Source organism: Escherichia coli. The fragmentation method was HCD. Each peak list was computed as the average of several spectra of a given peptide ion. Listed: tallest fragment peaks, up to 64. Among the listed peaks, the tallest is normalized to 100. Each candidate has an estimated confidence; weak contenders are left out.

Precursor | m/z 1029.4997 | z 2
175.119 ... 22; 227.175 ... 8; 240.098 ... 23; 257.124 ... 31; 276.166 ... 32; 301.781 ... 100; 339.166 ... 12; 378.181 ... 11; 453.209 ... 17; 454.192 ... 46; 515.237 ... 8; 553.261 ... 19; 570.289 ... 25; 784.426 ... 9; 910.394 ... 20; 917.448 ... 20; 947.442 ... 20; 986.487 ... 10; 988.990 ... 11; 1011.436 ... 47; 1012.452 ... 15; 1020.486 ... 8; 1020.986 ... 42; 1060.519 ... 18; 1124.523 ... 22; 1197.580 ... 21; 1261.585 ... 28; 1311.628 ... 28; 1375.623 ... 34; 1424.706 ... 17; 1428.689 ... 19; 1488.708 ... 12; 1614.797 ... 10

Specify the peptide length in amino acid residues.
18 amino acid residues.

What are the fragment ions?
  175.119 y1
  276.166 y2
  910.394 y8
  1011.436 y9
  1124.523 y10
  1261.585 y11
  1375.623 y12
  1488.708 y13
  257.124 b2
  570.289 b5
  947.442 y9-CH4SO
  1060.519 y10-CH4SO
  1197.580 y11-CH4SO
  1311.628 y12-CH4SO
  1424.706 y13-CH4SO
  240.098 b2-NH3
  339.166 b3-NH3
  453.209 b4-H2O
  454.192 b4-NH3
  553.261 b5-NH3
  917.448 b8-NH3
  1020.486 parent-H2O^2
  1020.986 parent-NH3^2
  1012.452 y9 M+1

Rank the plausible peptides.
1) QQVDVINHLTGEAM[Oxidation]TETR, confident, 99%

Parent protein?
Glyoxalase ElbB (elbB, P0ABU5), residues 44 to 61.